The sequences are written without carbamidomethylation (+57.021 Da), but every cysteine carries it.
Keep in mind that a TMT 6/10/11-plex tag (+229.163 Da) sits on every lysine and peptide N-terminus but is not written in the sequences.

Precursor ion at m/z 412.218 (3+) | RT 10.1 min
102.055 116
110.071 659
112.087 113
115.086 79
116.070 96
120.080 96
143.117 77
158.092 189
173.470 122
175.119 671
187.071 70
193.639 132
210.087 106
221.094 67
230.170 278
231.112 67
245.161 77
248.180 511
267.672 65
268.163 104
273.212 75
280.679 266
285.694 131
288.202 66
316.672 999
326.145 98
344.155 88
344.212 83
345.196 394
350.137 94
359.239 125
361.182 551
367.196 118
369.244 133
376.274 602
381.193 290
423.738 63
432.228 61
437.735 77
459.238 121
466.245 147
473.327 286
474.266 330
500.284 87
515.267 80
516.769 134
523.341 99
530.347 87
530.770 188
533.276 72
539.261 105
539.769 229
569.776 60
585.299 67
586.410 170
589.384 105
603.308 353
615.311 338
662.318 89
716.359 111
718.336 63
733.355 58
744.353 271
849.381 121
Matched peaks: 175.12: y1 | 361.18: y3 | 474.27: y4 | 603.31: y5 | 718.34: y6 | 849.38: y7 | 193.64: b1++ | 316.67: b3++ | 381.19: b4++ | 437.74: b5++ | 466.25: b6++ | 530.77: b7++ | 158.09: y1-NH3 | 344.16: y3-NH3 | 585.30: y5-H2O | 500.28: b2-NH3 | 615.31: b3-NH3 | 744.35: b4-NH3 | 187.07: int GE | 102.06: immonium E | 112.09: immonium R-NH3 | 230.17: intact tag
Sequences that fit:
* RMDEIGER: 99%
Modified residues: only the fixed ones
Molecular formula: C47[13C]4H88N15[15N]O17S
Bond coverage: 7 of 7
Species: Chaetomium thermophilum
Observed mass: 1233.632 Da

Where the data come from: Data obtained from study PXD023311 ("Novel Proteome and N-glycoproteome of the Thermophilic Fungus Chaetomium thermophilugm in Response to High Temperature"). The biological source of the sample is Thermochaetoides thermophila. Digestion was done with trypsin. Instrument: Q Exactive Plus; fragmentation: HCD.